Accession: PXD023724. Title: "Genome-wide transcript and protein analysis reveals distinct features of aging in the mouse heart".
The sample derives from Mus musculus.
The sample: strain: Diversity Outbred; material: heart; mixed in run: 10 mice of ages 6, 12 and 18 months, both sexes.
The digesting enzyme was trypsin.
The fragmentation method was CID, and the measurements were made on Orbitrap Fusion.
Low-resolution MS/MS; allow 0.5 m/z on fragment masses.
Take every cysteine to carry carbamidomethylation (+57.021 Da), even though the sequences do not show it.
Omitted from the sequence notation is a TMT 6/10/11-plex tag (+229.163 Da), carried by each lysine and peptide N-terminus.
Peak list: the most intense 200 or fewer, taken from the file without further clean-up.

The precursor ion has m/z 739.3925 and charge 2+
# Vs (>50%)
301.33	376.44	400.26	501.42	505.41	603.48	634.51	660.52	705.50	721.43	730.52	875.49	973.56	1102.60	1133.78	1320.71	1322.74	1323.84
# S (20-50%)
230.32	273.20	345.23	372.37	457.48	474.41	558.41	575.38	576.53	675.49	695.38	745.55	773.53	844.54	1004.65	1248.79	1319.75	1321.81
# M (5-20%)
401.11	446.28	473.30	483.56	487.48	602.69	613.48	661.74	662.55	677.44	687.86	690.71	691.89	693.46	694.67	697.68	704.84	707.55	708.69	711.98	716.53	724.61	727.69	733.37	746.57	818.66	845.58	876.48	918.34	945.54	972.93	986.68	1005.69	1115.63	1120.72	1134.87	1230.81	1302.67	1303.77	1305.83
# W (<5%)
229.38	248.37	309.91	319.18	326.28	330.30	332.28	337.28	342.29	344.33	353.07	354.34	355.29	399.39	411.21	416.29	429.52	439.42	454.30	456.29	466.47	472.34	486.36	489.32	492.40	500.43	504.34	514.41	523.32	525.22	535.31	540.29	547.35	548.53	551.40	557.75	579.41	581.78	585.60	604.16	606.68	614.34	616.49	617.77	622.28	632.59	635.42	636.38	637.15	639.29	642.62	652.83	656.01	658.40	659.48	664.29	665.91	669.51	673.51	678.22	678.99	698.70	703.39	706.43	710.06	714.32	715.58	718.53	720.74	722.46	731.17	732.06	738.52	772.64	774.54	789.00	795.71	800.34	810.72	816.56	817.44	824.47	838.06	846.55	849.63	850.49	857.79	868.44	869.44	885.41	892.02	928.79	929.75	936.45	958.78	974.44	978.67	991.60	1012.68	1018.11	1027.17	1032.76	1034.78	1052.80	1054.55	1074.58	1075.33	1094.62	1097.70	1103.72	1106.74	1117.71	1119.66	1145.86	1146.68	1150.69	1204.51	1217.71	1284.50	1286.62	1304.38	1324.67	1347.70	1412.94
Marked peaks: 376.44: y1, 505.41: y2, 634.51: y3, 705.50: y4, 818.66: y5, 875.49: y6, 1004.65: y7, 1133.78: y8, 345.23: b1, 474.41: b2, 603.48: b3, 660.52: b4, 773.53: b5, 844.54: b6, 973.56: b7, 1102.60: b8, 487.48: y2-H2O, 616.49: y3-H2O, 986.68: y7-H2O, 1115.63: y8-H2O, 456.29: b2-H2O, 446.28: a2, 575.38: a3, 945.54: a7, 730.52: prec-H2O++, 635.42: y3 13C, 706.43: y4 13C, 774.54: b5 13C, 845.58: b6 13C, 876.48: y6 13C, 974.44: b7 13C, 1005.69: y7 13C, 1103.72: b8 13C, 1134.87: y8 13C
Sequence: DEEGIAEEK (99%)
Mods: only the fixed ones | Formula: C57[13C]8H106N12[15N]2O24 | Bonds covered: 8 of 8 | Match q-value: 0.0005 | Precursor neutral mass: 1476.770 Da